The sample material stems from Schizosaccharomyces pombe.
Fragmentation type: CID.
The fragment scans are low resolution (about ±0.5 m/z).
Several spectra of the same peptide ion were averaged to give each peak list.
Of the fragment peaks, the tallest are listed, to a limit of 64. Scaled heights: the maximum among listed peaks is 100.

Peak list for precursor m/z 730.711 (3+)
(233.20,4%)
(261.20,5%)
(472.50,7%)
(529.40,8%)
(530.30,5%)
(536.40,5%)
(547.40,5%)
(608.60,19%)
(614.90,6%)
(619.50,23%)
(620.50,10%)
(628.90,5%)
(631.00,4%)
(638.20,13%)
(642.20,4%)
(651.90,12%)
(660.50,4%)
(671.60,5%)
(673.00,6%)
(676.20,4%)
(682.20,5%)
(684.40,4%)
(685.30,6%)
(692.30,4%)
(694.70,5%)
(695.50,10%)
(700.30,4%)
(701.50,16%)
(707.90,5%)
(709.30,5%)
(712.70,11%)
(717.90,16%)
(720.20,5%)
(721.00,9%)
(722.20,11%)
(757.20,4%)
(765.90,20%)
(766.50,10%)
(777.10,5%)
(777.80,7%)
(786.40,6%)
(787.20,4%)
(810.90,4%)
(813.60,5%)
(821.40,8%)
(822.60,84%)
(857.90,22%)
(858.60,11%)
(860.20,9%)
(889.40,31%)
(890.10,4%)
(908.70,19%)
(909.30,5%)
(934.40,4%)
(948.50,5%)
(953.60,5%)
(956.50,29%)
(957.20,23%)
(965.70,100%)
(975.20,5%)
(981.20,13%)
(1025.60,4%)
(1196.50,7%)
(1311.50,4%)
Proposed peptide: FINTALEVSGSHISDFPSLR
Certainty: 0.99
Mods: none
Calculated mass: 2189.1117 Da
Share of listed intensity explained: 60%
Bond coverage: 12 of 19
Source protein: Uncharacterized protein C211.03 (SPBC211.03c, Q9P7R8)
Order not fixed by the main ion series: F1-I2, N3-T4, G10-S11, S14-D15, P17-R20
Labelled peaks:
233.20 a_2
261.20 b_2
529.40 b_5-H2O
536.40 y_9++
547.40 b_5
608.60 y_11++
619.50 y_5
620.50 y_5 M+1
628.90 b_12++
638.20 y_18-H2O+++
651.90 y_12++
660.50 b_6
685.30 b_13++
701.50 y_13++
765.90 y_14++
786.40 b_15++
821.40 y_7
822.60 y_15++
857.90 y_16++
860.20 b_16++
908.70 y_17++ or b_17++
934.40 y_8
956.50 y_18-H2O++
965.70 y_18++